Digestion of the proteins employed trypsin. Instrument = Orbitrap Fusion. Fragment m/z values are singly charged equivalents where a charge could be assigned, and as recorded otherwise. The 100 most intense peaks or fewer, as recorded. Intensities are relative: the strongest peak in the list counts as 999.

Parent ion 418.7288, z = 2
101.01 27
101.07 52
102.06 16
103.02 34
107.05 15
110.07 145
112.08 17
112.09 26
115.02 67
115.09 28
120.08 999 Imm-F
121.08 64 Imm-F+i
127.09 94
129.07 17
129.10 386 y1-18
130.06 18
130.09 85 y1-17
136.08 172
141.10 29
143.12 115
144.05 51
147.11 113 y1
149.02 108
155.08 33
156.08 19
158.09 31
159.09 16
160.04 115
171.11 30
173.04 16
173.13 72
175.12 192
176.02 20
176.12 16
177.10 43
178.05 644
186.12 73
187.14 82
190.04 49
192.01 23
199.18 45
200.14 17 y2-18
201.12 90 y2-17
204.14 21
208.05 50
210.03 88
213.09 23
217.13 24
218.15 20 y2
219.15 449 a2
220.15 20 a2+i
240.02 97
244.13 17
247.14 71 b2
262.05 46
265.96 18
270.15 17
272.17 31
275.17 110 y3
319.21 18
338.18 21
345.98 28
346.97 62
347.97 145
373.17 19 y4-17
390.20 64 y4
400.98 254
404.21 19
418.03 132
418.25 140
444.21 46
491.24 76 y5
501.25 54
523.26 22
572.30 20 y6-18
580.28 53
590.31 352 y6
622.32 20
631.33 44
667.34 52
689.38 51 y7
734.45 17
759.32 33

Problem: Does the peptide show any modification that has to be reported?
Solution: No, none to report.

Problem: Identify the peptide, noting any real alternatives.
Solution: FVVTDGAK (99%)